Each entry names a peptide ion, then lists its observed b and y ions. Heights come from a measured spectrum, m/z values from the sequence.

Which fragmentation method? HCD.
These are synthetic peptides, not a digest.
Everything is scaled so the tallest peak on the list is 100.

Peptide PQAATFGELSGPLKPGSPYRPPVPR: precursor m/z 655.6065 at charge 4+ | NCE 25
mass=175.119 h=3 label=y1
mass=226.119 h=58 label=b2
mass=297.156 h=19 label=b3
mass=368.193 h=12 label=b4
mass=469.241 h=7 label=b5
mass=520.972 h=8 label=y14³⁺
mass=539.979 h=6 label=y15³⁺
mass=563.312 h=3 label=y10²⁺
mass=568.990 h=10 label=y16³⁺
mass=606.684 h=5 label=y17³⁺
mass=611.838 h=32 label=y11²⁺
mass=616.309 h=4 label=b6
mass=668.706 h=17 label=y19³⁺
mass=673.330 h=5 label=b7
mass=685.693 h=6 label=b20³⁺
mass=717.729 h=19 label=y20³⁺
mass=751.411 h=30 label=y21³⁺
mass=775.090 h=29 label=y22³⁺
mass=776.412 h=12 label=b16²⁺
mass=780.954 h=11 label=y14²⁺
mass=798.769 h=100 label=y23³⁺
mass=802.373 h=7 label=b8
mass=809.465 h=11 label=y15²⁺
mass=841.455 h=20 label=y24³⁺
mass=852.981 h=14 label=y16²⁺

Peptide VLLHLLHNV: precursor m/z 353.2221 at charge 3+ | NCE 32
mass=118.086 h=11 label=y1
mass=213.160 h=16 label=b2
mass=232.129 h=51 label=y2
mass=366.711 h=100 label=y6²⁺
mass=369.188 h=100 label=y3
mass=423.253 h=19 label=y7²⁺
mass=463.303 h=9 label=b4
mass=479.795 h=8 label=y8²⁺
mass=482.272 h=40 label=y4
mass=576.387 h=9 label=b5
mass=595.356 h=43 label=y5
mass=689.471 h=7 label=b6
mass=732.415 h=46 label=y6
mass=845.499 h=5 label=y7

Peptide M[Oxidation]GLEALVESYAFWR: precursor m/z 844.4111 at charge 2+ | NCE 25
mass=175.119 h=8 label=y1
mass=205.064 h=15 label=b2
mass=318.148 h=47 label=b3
mass=361.198 h=15 label=y2
mass=447.191 h=30 label=b4
mass=508.267 h=18 label=y3
mass=518.228 h=33 label=b5
mass=529.259 h=1 label=y8²⁺
mass=579.304 h=20 label=y4
mass=631.312 h=38 label=b6
mass=730.380 h=28 label=b7
mass=742.367 h=19 label=y5
mass=829.399 h=39 label=y6
mass=859.423 h=12 label=b8
mass=946.455 h=6 label=b9
mass=958.442 h=92 label=y7
mass=1057.510 h=100 label=y8
mass=1109.518 h=2 label=b10
mass=1170.594 h=61 label=y9
mass=1180.555 h=7 label=b11
mass=1241.631 h=50 label=y10
mass=1327.624 h=3 label=b12
mass=1370.674 h=48 label=y11
mass=1483.758 h=3 label=y12
mass=1513.703 h=2 label=b13
mass=1540.779 h=2 label=y13

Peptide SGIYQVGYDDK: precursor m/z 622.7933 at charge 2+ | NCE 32
mass=145.061 h=7 label=b2
mass=147.113 h=32 label=y1
mass=258.145 h=70 label=b3
mass=262.140 h=44 label=y2
mass=377.167 h=29 label=y3
mass=421.208 h=10 label=b4
mass=494.225 h=4 label=y8²⁺
mass=540.230 h=17 label=y4
mass=549.267 h=5 label=b5
mass=597.251 h=100 label=y5
mass=648.335 h=3 label=b6
mass=696.320 h=100 label=y6
mass=824.378 h=33 label=y7
mass=987.442 h=98 label=y8
mass=1100.526 h=5 label=y9
mass=1157.547 h=3 label=y10

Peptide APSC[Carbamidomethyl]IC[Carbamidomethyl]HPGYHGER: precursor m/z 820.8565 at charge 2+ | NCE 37
mass=169.097 h=14 label=b2
mass=175.119 h=19 label=y1
mass=256.129 h=9 label=b3
mass=416.160 h=14 label=b4
mass=498.242 h=18 label=y4
mass=718.327 h=14 label=y6
mass=815.379 h=100 label=y7
mass=952.438 h=31 label=y8
mass=1112.469 h=34 label=y9
mass=1225.553 h=12 label=y10
mass=1472.616 h=12 label=y12

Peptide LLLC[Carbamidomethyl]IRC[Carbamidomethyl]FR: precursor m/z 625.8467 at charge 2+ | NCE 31
mass=175.119 h=58 label=y1
mass=227.175 h=100 label=b2
mass=322.187 h=8 label=y2
mass=340.259 h=16 label=b3
mass=482.218 h=19 label=y3
mass=512.763 h=26 label=y7²⁺
mass=569.305 h=30 label=y8²⁺
mass=769.475 h=15 label=b6
mass=1076.574 h=28 label=b8

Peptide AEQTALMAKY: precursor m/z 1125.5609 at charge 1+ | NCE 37
mass=201.087 h=100 label=b2
mass=310.176 h=61 label=y2
mass=329.146 h=86 label=b3
mass=430.193 h=64 label=b4
mass=501.230 h=44 label=b5

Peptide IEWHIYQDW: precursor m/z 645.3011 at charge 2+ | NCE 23
mass=205.097 h=71 label=y1
mass=243.134 h=27 label=b2
mass=320.124 h=93 label=y2
mass=421.713 h=1 label=b6²⁺
mass=429.213 h=2 label=b3
mass=448.183 h=17 label=y3
mass=485.743 h=6 label=b7²⁺
mass=543.256 h=42 label=b8²⁺
mass=566.272 h=18 label=b4
mass=588.759 h=1 label=y8²⁺
mass=611.246 h=11 label=y4
mass=679.356 h=36 label=b5
mass=724.330 h=4 label=y5
mass=842.420 h=35 label=b6
mass=861.389 h=3 label=y6
mass=970.478 h=74 label=b7
mass=1047.468 h=28 label=y7
mass=1085.505 h=100 label=b8
mass=1176.511 h=8 label=y8

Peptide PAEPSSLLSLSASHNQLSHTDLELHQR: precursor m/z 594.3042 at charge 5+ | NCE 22
mass=169.097 h=4 label=b2
mass=175.119 h=1 label=y1
mass=220.622 h=1 label=y3²⁺
mass=277.164 h=6 label=y4²⁺
mass=298.140 h=8 label=b3
mass=440.236 h=2 label=y3
mass=482.225 h=1 label=b5
mass=530.938 h=1 label=y13³⁺
mass=569.257 h=15 label=b6
mass=574.794 h=3 label=y9²⁺
mass=576.624 h=4 label=y14³⁺
mass=605.635 h=11 label=y15³⁺
mass=618.310 h=3 label=y10²⁺
mass=629.314 h=16 label=y16³⁺
mass=652.997 h=2 label=b19³⁺
mass=658.324 h=66 label=y17³⁺
mass=682.341 h=36 label=b7
mass=696.019 h=28 label=y18³⁺
mass=725.022 h=100 label=b21³⁺
mass=725.030 h=100 label=y19³⁺
mass=762.717 h=24 label=b22³⁺
mass=762.724 h=24 label=y20³⁺
mass=795.425 h=5 label=b8
mass=805.731 h=4 label=b23³⁺
mass=810.405 h=1 label=b16²⁺
mass=882.457 h=4 label=b9
mass=890.791 h=1 label=y24³⁺

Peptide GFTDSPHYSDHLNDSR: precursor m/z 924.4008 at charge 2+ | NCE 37
mass=175.119 h=11 label=y1
mass=205.097 h=19 label=b2
mass=262.151 h=100 label=y2
mass=306.145 h=5 label=b3
mass=377.178 h=4 label=y3
mass=491.221 h=10 label=y4
mass=553.747 h=5 label=y9²⁺
mass=604.305 h=10 label=y5
mass=622.276 h=20 label=y10²⁺
mass=670.803 h=11 label=y11²⁺
mass=714.319 h=8 label=y12²⁺
mass=741.364 h=72 label=y6
mass=856.391 h=12 label=y7
mass=943.423 h=38 label=y8
mass=1106.486 h=43 label=y9
mass=1243.545 h=16 label=y10
mass=1340.598 h=15 label=y11
mass=1427.630 h=3 label=y12